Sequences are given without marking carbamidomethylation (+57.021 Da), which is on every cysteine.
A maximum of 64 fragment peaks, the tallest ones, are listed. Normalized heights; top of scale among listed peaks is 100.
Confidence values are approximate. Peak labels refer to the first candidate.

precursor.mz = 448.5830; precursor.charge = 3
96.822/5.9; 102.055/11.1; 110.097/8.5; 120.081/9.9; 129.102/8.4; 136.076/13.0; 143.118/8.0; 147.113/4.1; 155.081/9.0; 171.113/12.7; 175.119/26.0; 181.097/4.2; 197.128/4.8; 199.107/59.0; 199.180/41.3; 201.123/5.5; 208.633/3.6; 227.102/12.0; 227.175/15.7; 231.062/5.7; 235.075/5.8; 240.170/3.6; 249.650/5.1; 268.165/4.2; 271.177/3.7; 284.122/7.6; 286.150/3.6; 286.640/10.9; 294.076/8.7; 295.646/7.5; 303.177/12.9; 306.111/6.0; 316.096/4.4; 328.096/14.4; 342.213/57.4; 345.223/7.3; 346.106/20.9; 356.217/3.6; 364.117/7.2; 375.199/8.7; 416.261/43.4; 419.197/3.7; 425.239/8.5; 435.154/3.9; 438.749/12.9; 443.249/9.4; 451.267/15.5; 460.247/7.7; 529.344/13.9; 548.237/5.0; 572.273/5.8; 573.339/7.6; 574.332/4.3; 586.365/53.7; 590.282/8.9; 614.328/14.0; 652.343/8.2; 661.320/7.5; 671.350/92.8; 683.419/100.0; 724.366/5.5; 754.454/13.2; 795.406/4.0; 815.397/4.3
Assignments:
y_6	683.419
y_6²⁺	342.213
y_5	586.365
y_3	416.261
a_2	199.180
y_1	175.119
ESM(ox)-H2O internal	346.106
b_2	227.175
y_4	529.344
y_7	754.454
y_2	303.177
GI internal	171.113
imm(E)	102.055
b_4	443.249
PG internal	155.081
b_5	590.282
b_4-H2O	425.239
GI-CO internal	143.118
b_6	661.320
ESM(ox) internal	364.117
SM(ox)A internal	306.111
SM(ox) internal	235.075
b_5-H2O	572.273
b_8	815.397
PGI internal	268.165
ESM(ox)A internal	435.154
y_2-NH3	286.150
y_3²⁺	208.633
b_3	356.217
Interpretation: LIESM(ox)APGIIQR 0.99
Chemical formula: C58H102N16O18S | Error: -0.5 ppm | Cleavages seen: 10 of 11 | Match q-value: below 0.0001 | Precursor neutral mass: 1342.727 Da

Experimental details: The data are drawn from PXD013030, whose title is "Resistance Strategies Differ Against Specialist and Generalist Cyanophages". Sample details: organism: Synechococcus; treatment: cyanophage infection. Protease used: trypsin. Instrument used: Q Exactive. Fragmentation used: HCD.